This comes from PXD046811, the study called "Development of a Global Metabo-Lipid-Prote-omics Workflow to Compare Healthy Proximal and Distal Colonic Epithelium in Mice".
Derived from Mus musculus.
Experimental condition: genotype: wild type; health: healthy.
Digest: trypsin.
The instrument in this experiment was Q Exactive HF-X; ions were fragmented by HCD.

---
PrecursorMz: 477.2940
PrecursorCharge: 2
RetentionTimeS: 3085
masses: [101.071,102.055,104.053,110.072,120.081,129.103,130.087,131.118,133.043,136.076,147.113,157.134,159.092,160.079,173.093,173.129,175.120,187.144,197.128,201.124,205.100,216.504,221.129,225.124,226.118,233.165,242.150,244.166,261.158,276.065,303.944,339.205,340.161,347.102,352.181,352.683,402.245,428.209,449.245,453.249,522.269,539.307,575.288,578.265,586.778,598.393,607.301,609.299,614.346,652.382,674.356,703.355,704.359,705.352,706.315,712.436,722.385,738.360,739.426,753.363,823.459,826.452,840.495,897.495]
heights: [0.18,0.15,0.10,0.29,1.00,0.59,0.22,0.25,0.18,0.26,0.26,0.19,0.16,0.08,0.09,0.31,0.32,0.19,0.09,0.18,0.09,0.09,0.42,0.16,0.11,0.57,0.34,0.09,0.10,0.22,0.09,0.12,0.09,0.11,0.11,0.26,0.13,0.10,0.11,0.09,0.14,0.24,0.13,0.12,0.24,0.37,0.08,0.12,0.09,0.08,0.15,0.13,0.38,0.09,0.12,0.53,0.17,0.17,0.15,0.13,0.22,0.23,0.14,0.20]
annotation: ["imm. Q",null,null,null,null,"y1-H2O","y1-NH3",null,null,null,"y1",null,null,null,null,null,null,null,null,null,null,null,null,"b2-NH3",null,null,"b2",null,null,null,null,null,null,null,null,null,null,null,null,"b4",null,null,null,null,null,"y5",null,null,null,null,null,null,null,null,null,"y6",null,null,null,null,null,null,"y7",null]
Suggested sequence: IQNPQILK
Confidence in the match: 0.99
PTMs: none; Chemical formula: C43H76N12O12; Calculated mass: 952.5706 Da; Error: +3.0 ppm; Share of listed intensity explained: 22%; Backbone bonds with an ion: 5 of 7; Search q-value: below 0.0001; Neutral mass: 952.573 Da
Further peaks fit a co-eluting peptide: FIC[+57.0215]DASSLHQVR, 3+, precursor 478.24. Ions: y1 175.120, b2 261.158, y3 402.245, y4 539.307, y6 739.426, y7 826.452, y8 897.495